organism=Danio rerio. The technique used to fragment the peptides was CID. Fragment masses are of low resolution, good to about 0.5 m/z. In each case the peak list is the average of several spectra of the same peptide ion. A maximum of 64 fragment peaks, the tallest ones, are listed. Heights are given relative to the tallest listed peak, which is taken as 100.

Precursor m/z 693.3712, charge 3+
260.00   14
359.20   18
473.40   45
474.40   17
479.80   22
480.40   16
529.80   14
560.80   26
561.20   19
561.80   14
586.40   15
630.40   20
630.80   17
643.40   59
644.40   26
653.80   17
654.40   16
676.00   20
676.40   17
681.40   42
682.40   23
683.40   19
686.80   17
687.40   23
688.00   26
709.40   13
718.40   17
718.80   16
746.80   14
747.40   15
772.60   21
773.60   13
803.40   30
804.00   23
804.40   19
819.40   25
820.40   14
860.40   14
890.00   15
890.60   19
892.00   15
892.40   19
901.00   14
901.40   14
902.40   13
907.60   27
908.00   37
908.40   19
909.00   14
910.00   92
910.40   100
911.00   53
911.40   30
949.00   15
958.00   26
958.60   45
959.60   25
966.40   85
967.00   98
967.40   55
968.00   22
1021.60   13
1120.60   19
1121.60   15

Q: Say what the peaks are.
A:
359.20: y3+ +VIK
473.40: y4+ +N
586.40: y5+ +L
643.40: y6+ +G
772.60: y7+ +E
958.60: y8+ +W
529.80: y9++ +V
630.40: y11++ +AM
686.80: y12++ +L
907.60: y17++
819.40: b8+
890.60: b9+ +A
1021.60: b10+ +M
1120.60: b11+ +V
560.80: b11++
653.80: b12++ +W
718.40: b13++ +E
746.80: b14++ +G
803.40: b15++ +L
860.40: b16++ +N
910.40: b17++ +V
967.00: b18++ +I
474.40: y4+ iso1
644.40: y6+ iso1
773.60: y7+ iso1
959.60: y8+ iso1
1121.60: b11+ iso1

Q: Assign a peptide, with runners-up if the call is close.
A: YTSSGPLLAMVWEGLNVIK
Est. probability: 99%